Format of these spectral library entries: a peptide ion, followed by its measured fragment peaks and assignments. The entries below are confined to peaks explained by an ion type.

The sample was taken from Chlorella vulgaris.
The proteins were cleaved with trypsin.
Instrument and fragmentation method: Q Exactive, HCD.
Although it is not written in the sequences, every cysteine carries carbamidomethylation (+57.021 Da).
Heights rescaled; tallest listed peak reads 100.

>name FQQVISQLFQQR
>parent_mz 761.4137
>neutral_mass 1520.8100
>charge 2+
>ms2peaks
* [101.07] 25 <imm. Q>
* [120.08] 100 <imm. F>
* [175.12] 34 <y1>
* [259.11] 12 <b2-NH3>
* [276.13] 37 <b2>
* [404.19] 34 <b3>
* [578.30] 17 <y4>
* [906.48] 41 <y7>
* [1019.56] 47 <y8>
* [1118.63] 31 <y9>
* [1246.69] 22 <y10>
Probability correct: 0.99

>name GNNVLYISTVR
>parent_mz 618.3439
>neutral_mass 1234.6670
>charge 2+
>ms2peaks
* [136.08] 100 <imm. Y>
* [172.07] 18 <b2>
* [175.12] 28 <y1>
* [286.12] 19 <b3>
* [462.27] 10 <y4>
* [575.36] 12 <y5>
* [738.42] 30 <y6>
* [851.50] 44 <y7>
Probability correct: 0.90

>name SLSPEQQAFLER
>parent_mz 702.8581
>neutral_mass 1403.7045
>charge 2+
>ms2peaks
* [101.07] 72 <imm. Q>
* [102.06] 35 <imm. E>
* [120.08] 58 <imm. F>
* [158.09] 31 <y1-NH3>
* [173.13] 100 <a2>
* [175.12] 65 <y1>
* [201.12] 72 <b2>
* [559.28] 67 <y9++>
* [564.31] 30 <y4>
* [635.35] 39 <y5>
* [763.41] 39 <y6>
* [1020.52] 32 <y8>
* [1117.56] 73 <y9>
* [1204.59] 28 <y10>
Probability correct: 0.99

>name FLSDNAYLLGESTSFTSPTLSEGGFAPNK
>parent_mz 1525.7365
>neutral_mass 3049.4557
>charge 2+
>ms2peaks
* [120.08] 21 <imm. F>
* [136.08] 13 <imm. Y>
* [212.10] 18 <PN internal>
* [233.17] 13 <a2>
* [261.16] 25 <b2>
* [341.18] 14 <y3-NH3>
* [349.15] 14 <NAY internal>
* [358.21] 100 <y3>
* [388.15] 25 <SDNA internal>
* [429.25] 39 <y4>
* [560.23] 16 <b5-NH3>
* [631.27] 25 <b6-NH3>
* [633.34] 13 <y6>
* [648.30] 26 <b6>
* [690.36] 50 <y7>
* [794.34] 29 <b7-NH3>
* [811.36] 20 <b7>
* [819.40] 20 <y8>
* [906.43] 58 <y9>
* [924.45] 22 <b8>
* [1019.52] 17 <y10>
* [1037.53] 12 <b9>
* [1217.62] 68 <y12>
* [1304.65] 39 <y13>
* [1405.70] 29 <y14>
* [1552.77] 17 <y15>
* [1639.79] 19 <y16>
* [1827.88] 23 <y18>
* [2013.96] 32 <y20>
Probability correct: 0.99

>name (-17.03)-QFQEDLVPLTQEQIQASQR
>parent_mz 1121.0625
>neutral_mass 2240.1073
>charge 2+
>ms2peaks
* [101.07] 4 <imm. Q>
* [120.08] 4 <imm. F>
* [175.12] 5 <y1>
* [373.13] 17 <QED internal>
* [387.17] 53 <b3>
* [390.21] 4 <y3>
* [516.21] 15 <b4>
* [589.30] 4 <y5>
* [613.22] 10 <b5-H2O>
* [631.24] 57 <b5>
* [699.87] 8 <y12++>
* [744.32] 13 <b6>
* [830.44] 4 <y7>
* [959.48] 5 <y8>
* [1188.59] 11 <y10>
* [1381.68] 9 <y12-NH3>
* [1398.73] 100 <y12>
* [1497.79] 3 <y13>
Probability correct: 0.99

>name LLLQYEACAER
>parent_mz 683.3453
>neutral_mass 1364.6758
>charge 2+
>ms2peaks
* [101.07] 23 <imm. Q>
* [102.06] 13 <imm. E>
* [136.08] 50 <imm. Y>
* [175.12] 35 <y1>
* [199.18] 95 <a2>
* [227.18] 95 <b2>
* [242.15] 47 <LQ internal>
* [340.26] 11 <b3>
* [375.20] 15 <y3>
* [504.71] 16 <y8-H2O++>
* [535.23] 14 <y4>
* [606.26] 32 <y5>
* [735.31] 39 <y6>
* [898.37] 100 <y7>
* [1009.40] 21 <y8-NH3>
* [1026.43] 45 <y8>
* [1139.51] 40 <y9>
Probability correct: 0.99